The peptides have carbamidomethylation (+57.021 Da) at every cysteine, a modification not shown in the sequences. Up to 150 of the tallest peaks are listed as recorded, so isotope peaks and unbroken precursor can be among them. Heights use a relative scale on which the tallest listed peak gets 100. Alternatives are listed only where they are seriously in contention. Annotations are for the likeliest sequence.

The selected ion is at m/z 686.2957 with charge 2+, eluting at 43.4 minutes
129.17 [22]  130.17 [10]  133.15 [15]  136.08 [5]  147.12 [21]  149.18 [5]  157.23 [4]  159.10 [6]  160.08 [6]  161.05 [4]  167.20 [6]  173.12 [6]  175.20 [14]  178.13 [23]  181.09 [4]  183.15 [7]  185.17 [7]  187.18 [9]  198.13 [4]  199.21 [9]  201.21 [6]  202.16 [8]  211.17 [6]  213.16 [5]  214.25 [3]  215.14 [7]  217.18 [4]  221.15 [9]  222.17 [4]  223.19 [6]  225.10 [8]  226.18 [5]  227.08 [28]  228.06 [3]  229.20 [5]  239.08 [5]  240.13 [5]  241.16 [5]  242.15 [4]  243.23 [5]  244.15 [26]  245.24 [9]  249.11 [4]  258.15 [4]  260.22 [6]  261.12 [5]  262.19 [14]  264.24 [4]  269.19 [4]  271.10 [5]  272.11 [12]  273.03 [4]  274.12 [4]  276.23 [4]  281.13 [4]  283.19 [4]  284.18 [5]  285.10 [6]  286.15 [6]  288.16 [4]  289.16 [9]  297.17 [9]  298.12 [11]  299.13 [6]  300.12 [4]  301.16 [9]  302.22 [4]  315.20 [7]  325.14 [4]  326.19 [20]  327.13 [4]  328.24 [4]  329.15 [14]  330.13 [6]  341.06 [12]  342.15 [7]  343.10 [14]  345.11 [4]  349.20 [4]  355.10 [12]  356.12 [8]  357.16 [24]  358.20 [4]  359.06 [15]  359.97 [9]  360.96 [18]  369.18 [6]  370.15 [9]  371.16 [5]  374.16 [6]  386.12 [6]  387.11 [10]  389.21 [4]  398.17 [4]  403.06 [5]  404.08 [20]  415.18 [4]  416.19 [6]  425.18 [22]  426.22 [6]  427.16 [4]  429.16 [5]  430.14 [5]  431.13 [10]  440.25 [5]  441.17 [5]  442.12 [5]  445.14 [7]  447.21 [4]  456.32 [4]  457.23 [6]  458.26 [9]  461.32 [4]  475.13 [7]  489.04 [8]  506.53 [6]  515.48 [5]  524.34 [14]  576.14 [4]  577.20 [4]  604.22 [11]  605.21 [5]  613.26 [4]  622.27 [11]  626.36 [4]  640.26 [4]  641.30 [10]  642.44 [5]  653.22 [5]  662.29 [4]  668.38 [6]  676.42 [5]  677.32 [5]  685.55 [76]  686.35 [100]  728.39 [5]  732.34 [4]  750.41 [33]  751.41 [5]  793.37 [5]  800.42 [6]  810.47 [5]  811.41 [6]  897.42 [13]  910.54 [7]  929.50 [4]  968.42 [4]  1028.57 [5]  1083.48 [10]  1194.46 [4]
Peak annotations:
y1: 147.12
y2: 262.19
y3: 425.18
y4: 524.34
y6: 750.41
y7: 897.42
y8: 968.42
y9: 1083.48
b2: 289.16
b3: 404.08
b4: 475.13
b5: 622.27
y1-H2O: 129.17
y6-H2O: 732.34
b2-H2O: 271.10
b2-NH3: 272.11
b3-H2O: 386.12
b3-NH3: 387.11
b4-H2O: 457.23
b5-H2O: 604.22
a1: 133.15
a4: 447.21
precursor-H2O 2+: 677.32
imm Y: 136.08
y3 13C: 426.22
y6 13C: 751.41
Proposed sequence: CQDAFPEVYDK
Conf.: confident, 99%
Not ruled out: nothing close
Calculated mass: 1370.5813 Da | Intensity explained: 23% | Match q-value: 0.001 | Source protein: Delta(24)-sterol reductase (DHCR24, Q15392) | Protein's organism: Homo sapiens | Neutral mass: 1370.577 Da | Specificity: one end was not made by the enzyme

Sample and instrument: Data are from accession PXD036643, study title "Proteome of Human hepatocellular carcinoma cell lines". Species of origin: Homo sapiens. Experimental condition: run type: fraction series; strain: HCCLM3; material: cultured cells; health: hepatocellular carcinoma; medium: DMEM with 10% fetal bovine serum; extract: whole-cell lysate tryptic peptides, high-pH reversed-phase fractionated; fraction: 1. Cleavage enzyme: trypsin. Setup: Q Exactive HF, HCD. The fragment scans are low resolution (about ±0.5 m/z).